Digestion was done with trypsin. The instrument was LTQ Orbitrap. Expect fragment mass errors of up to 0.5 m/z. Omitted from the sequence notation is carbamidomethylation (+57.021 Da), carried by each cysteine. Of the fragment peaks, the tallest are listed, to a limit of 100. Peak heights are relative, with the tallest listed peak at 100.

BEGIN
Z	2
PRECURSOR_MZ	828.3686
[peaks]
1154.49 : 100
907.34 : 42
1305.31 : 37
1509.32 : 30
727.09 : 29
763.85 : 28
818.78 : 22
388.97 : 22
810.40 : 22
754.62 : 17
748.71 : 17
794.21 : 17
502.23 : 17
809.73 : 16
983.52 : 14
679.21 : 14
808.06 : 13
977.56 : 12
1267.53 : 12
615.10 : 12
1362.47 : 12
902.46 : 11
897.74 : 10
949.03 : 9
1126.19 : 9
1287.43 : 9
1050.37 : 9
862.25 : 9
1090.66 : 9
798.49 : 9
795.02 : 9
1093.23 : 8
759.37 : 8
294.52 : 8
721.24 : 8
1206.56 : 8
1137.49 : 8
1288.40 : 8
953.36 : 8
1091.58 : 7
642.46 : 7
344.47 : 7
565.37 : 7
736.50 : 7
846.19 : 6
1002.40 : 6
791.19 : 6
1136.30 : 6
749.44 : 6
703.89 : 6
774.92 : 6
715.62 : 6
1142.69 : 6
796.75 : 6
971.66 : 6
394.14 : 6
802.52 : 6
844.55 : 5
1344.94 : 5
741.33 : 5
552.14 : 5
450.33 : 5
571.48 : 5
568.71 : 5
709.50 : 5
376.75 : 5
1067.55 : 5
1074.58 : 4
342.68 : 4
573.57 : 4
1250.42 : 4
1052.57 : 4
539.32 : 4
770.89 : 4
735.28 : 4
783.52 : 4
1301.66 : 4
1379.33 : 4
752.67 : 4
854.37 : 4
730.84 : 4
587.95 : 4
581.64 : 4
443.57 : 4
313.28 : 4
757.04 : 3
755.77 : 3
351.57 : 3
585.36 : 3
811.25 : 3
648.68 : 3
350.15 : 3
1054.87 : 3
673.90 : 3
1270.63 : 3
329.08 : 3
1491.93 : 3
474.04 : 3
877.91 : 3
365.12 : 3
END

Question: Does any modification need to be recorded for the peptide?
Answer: No, nothing to report.

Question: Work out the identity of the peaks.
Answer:
388.97  b3+
450.33  y4+
474.04  a4+
502.23  b4+
565.37  y5+
679.21  y6+
721.24  a6+
794.21  y7+
795.02  y7+ iso1
862.25  b7+
907.34  y8+
1050.37  y9-NH3+
1136.30  y10-H2O+
1154.49  y10+
1206.56  b10+
1250.42  y11-NH3+
1267.53  y11+
1287.43  b11-H2O+
1305.31  b11+
1362.47  b12+
1509.32  b13+

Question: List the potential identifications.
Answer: SDWLSCLDNDVGFK
Est. probability: 0.99

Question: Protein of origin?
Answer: Aconitate hydratase (LOC_Os03g04410, Q10S34), residues 479 to 492; it is shared, with other genes numbering 1.